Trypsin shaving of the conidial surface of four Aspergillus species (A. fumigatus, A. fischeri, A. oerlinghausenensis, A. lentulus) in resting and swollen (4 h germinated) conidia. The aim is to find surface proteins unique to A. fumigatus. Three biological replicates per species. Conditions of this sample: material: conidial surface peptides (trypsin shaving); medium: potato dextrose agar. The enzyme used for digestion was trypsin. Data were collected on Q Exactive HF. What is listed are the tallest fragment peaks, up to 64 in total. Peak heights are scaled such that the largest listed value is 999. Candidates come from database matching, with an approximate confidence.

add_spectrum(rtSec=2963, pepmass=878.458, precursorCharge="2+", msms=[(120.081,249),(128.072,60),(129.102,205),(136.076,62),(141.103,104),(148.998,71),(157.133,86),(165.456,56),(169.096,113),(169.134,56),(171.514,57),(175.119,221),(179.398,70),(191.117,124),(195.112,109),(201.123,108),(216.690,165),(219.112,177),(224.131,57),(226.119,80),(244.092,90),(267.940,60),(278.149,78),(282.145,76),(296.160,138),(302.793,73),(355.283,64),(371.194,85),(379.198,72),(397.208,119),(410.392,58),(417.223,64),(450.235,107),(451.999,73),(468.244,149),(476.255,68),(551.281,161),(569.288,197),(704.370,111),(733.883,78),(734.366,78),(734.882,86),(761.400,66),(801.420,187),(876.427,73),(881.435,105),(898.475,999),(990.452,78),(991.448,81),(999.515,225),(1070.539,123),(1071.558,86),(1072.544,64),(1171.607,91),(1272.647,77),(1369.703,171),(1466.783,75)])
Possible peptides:
1) AFAPPTTATPPPPTSFR (prob. 99%)
Modifications: none
Chemical formula: C82H122N20O23
Monoisotopic mass: 1754.8992 Da
Intensity explained: 57%
Bonds covered: 10 of 16
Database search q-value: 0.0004
Order not fixed by the main ion series: A1-F2, T7-A8, P12-F16
Matched peaks:
imm(F) 120.081
int(AP-CO) 141.103
int(AP) 169.096
y_1 175.119
a_2 191.117
int(PP) 195.112
b_2 219.112
int(PPT-H2O) 278.149
int(PPT) 296.160
int(PTTA) 371.194
int(PPTT) 397.208
int(PPTTA) 468.244
int(PPTTAT) 569.288
y_6 704.370
y_14++ 733.883
y_7 801.420
y_8-NH3 881.435
y_8 898.475
y_9 999.515
y_11 1171.607
y_12 1272.647
y_13 1369.703